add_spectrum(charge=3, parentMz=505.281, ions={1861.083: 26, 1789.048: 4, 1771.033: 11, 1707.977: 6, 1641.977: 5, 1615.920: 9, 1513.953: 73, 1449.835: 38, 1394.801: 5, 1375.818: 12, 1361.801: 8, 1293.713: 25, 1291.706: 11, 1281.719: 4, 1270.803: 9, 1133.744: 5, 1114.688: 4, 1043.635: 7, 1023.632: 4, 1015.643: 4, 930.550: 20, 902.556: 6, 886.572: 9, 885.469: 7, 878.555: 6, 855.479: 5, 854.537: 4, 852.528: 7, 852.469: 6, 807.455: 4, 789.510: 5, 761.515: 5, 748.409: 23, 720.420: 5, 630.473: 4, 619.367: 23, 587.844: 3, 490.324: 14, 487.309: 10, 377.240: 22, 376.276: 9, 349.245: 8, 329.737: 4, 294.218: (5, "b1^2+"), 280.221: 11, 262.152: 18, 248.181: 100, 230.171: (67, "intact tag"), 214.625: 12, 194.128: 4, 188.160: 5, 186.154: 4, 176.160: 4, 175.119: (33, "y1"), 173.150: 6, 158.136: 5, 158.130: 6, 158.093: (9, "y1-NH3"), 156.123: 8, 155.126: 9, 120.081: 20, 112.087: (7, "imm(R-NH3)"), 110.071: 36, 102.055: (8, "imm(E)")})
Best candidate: [TMT6plex]-K[TMT6plex]MMEIM[Oxidation]TR (40%); [TMT6plex]-K[TMT6plex]MM[Oxidation]EIMTR (25%); [TMT6plex]-K[TMT6plex]M[Oxidation]MEIMTR (20%)
Positional isomers that this scan does not fully resolve.
From protein: Small ribosomal subunit protein eS1 (RPS3A, P61247) | Organism: Homo sapiens

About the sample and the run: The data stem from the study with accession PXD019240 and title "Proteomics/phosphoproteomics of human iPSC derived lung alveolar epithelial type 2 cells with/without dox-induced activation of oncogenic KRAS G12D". Organism of origin: Homo sapiens. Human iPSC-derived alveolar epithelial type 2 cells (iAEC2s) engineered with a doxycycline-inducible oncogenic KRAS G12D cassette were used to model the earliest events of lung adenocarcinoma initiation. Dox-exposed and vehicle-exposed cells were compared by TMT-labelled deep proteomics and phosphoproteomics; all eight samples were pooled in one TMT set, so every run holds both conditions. Conditions of this sample: strain: iPSC line with NKX2-1 GFP and SFTPC tdTomato reporters; material: iPSC-derived alveolar epithelial type 2 cells; genotype: doxycycline-inducible KRAS G12D in AAVS1; extract: whole proteome; tmt mix: doxycycline vs vehicle. Digestion was done with trypsin. Run on Q Exactive HF-X. These are deconvoluted peaks, so an ion of higher charge, the precursor included, can appear at its 1+ m/z.